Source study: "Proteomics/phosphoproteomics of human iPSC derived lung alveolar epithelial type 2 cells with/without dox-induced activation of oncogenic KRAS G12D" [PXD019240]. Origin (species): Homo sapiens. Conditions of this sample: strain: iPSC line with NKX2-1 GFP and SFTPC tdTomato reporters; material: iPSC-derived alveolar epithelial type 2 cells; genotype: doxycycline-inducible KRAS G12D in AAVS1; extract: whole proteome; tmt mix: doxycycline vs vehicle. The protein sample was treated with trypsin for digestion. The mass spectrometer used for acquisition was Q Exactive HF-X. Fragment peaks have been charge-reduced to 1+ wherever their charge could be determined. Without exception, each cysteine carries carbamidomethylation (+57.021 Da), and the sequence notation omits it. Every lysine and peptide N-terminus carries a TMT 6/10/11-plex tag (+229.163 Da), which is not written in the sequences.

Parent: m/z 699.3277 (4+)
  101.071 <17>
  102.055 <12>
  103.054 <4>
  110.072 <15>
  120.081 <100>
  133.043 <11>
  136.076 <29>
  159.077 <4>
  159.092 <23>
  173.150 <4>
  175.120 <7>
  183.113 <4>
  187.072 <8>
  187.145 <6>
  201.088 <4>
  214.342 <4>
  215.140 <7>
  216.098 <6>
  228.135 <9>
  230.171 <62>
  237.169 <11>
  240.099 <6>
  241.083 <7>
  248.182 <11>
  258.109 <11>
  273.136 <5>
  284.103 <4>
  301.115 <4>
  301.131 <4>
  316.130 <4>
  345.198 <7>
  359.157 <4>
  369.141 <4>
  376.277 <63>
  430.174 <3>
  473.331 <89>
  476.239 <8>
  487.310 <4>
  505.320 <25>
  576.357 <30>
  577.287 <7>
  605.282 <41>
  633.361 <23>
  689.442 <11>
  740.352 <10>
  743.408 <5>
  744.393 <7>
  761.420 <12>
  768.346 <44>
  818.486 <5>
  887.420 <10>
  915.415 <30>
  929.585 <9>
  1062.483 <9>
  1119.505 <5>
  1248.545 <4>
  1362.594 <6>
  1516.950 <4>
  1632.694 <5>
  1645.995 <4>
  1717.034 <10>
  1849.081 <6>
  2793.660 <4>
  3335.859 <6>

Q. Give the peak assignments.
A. 376.277 = y1 +K | 473.331 = y2 +P | 237.169 = y2++ | 633.361 = y3 +C | 761.420 = y4 +Q | 345.198 = b1 +D | 476.239 = b2 +M | 605.282 = b3 +E | 768.346 = b4 +Y | 915.415 = b5 +F | 1062.483 = b6 +F | 1119.505 = b7 +G | 1248.545 = b8 +E | 1362.594 = b9 +N | 743.408 = y4-H2O | 744.393 = y4-NH3 | 577.287 = a3 | 740.352 = a4 | 887.420 = a5 | 159.077 = internal GE-CO | 187.072 = internal GE | 228.135 = internal QV | 240.099 = internal EQ-H2O | 258.109 = internal EQ | 273.136 = internal NW-CO | 301.115 = internal GEN | 301.131 = internal NW | 316.130 = internal WE | 430.174 = internal ENW | 101.071 = imm Q | 102.055 = imm E | 120.081 = imm F | 133.043 = imm C(cam) | 136.076 = imm Y | 159.092 = imm W | 230.171 = intact tag

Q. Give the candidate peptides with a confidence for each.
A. DMEYFFGENWEEQVQCPK
Probability correct: 99%